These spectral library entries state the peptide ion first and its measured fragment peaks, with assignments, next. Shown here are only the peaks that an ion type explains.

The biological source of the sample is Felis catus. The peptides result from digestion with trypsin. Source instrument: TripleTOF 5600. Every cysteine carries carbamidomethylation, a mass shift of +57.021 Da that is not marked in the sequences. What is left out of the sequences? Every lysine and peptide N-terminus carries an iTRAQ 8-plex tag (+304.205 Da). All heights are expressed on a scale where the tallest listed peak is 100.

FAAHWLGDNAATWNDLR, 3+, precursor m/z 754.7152
peak(110.072, 74) (imm. H)
peak(158.090, 10) (y1-NH3+)
peak(159.092, 84) (imm. W)
peak(175.119, 42) (y1+)
peak(288.206, 56) (y2+)
peak(438.223, 12) (y7++)
peak(452.272, 24) (b1+)
peak(459.246, 17) (b5++)
peak(523.320, 20) (b2+)
peak(566.350, 15) (a3+)
peak(594.356, 100) (b3+)
peak(731.417, 28) (b4+)
peak(804.403, 16) (y6+)
peak(875.447, 12) (y7+)
peak(1060.509, 12) (y9+)
peak(1232.578, 27) (y11+)
Confidence: 99%

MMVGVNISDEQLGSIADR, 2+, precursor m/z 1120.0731
peak(175.117, 9) (y1+)
peak(361.183, 3) (y3+)
peak(408.251, 3) (a1+)
peak(436.251, 18) (b1+)
peak(474.271, 2) (y4+)
peak(539.298, 3) (a2+)
peak(567.300, 10) (b2+)
peak(618.326, 2) (y6+)
peak(638.372, 2) (a3+)
peak(666.367, 7) (b3+)
peak(723.392, 2) (b4+)
peak(731.409, 2) (y7+)
peak(822.458, 4) (b5+)
peak(936.476, 2) (b6+)
peak(988.514, 9) (y9+)
peak(1049.584, 2) (b7+)
peak(1103.534, 3) (y10+)
peak(1111.567, 4) (parent-NH3++)
peak(1190.585, 3) (y11+)
peak(1251.639, 2) (b9+)
peak(1303.683, 2) (y12+)
peak(1417.699, 3) (y13+)
peak(2239.138, 100) (parent+)
Confidence: 99%

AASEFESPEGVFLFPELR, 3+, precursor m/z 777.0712
peak(158.092, 19) (y1-NH3+)
peak(175.119, 60) (y1+)
peak(199.106, 38) (internal PE-CO)
peak(217.080, 15) (internal SE)
peak(227.102, 58) (internal PE)
peak(284.124, 53) (internal PEG)
peak(288.203, 87) (y2+)
peak(305.210, 21) (tag ion)
peak(376.248, 100) (b1+)
peak(383.190, 15) (internal PEGV)
peak(447.283, 53) (b2+)
peak(497.270, 28) (y4-NH3+)
peak(514.300, 68) (y4+)
peak(534.318, 24) (b3+)
peak(645.343, 24) (b4-H2O+)
peak(661.380, 53) (y5+)
peak(663.359, 99) (b4+)
peak(774.460, 53) (y6+)
peak(810.438, 17) (b5+)
peak(911.479, 27) (a6+)
peak(921.476, 16) (b6-H2O+)
peak(921.523, 97) (y7+)
peak(939.476, 30) (b6+)
peak(1008.499, 32) (b7-H2O+)
peak(1026.497, 59) (b7+)
peak(1077.607, 26) (y9+)
peak(1206.640, 14) (y10+)
peak(1303.706, 20) (y11+)
peak(1309.603, 15) (b10+)
Confidence: 99%

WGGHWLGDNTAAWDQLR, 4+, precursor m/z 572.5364
peak(110.073, 31) (imm. H)
peak(159.093, 100) (imm. W)
peak(175.120, 34) (y1+)
peak(230.129, 6) (internal AW-CO)
peak(258.124, 8) (internal AW)
peak(271.177, 7) (y2-NH3+)
peak(288.207, 10) (y2+)
peak(305.211, 15) (tag ion)
peak(416.260, 39) (y3+)
peak(438.186, 8) (internal GGHW)
peak(491.291, 14) (b1+)
peak(514.271, 8) (y4-NH3+)
peak(531.281, 61) (y4+)
peak(605.332, 21) (b3+)
peak(700.349, 6) (y5-NH3+)
peak(705.858, 7) (b10-H2O++)
peak(714.401, 20) (a4+)
peak(717.377, 33) (y5+)
peak(742.393, 55) (b4+)
peak(788.404, 66) (y6+)
peak(859.441, 8) (y7+)
peak(900.476, 9) (a5+)
peak(928.481, 19) (b5+)
peak(1041.577, 11) (b6+)
peak(1098.562, 7) (b7+)
peak(1213.605, 9) (b8+)
peak(1327.649, 13) (b9+)
Confidence: 99%

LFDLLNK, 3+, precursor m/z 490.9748
peak(305.210, 24) (tag ion)
peak(390.299, 17) (a1+)
peak(418.294, 100) (b1+)
peak(451.310, 27) (y1+)
peak(548.338, 7) (y2-NH3+)
peak(565.362, 51) (b2+)
peak(678.455, 7) (y3+)
peak(680.390, 98) (b3+)
peak(765.473, 6) (a4+)
peak(793.477, 16) (b4+)
Confidence: 90%